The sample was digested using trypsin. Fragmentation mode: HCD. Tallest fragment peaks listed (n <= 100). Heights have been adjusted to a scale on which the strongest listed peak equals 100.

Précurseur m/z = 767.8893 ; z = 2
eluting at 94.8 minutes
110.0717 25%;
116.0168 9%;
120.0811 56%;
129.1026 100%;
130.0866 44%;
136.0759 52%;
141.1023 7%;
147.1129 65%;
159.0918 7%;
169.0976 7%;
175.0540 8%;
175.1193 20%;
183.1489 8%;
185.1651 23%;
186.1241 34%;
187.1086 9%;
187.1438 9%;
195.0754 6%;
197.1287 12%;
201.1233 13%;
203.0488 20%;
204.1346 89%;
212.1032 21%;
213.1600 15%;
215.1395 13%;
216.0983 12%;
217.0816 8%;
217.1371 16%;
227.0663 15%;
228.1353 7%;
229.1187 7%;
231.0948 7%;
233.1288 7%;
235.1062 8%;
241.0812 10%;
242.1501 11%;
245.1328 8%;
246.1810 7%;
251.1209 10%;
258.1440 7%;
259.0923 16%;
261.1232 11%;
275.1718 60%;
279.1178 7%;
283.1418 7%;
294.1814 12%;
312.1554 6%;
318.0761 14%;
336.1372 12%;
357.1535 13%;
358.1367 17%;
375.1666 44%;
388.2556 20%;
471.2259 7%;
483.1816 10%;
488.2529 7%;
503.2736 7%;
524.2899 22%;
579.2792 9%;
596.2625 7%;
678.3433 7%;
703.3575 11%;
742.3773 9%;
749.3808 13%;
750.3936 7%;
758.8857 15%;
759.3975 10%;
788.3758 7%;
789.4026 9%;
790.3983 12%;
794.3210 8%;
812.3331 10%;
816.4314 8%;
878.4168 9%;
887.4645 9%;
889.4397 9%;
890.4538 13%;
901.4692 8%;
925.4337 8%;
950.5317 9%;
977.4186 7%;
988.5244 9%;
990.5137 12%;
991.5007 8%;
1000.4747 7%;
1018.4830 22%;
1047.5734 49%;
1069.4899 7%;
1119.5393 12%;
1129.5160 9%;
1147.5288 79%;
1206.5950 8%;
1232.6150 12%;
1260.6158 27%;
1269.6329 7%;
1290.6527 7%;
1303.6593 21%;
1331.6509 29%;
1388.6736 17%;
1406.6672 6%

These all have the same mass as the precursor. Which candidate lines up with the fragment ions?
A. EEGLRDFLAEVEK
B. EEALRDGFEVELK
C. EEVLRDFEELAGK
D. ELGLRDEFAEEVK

The answer is C.

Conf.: 99%
Peak assignments: y1 147.1129, y2 204.1346, y3 275.1718, y4 388.2556, b2 259.0923, b6 742.3773, b7 889.4397, b8 1018.4830, b9 1147.5288, b10 1260.6158, b11 1331.6509, b12 1388.6736, y1-H2O 129.1026, y1-NH3 130.0866, y2-H2O 186.1241, y2-NH3 187.1086, y3-NH3 258.1440, b2-H2O 241.0812, b8-H2O 1000.4747, b9-H2O 1129.5160, a2 231.0948, a9 1119.5393, a10 1232.6150, a11 1303.6593, prec-H2O(2+) 758.8857, internal-LAG 242.1501, immonium F 120.0811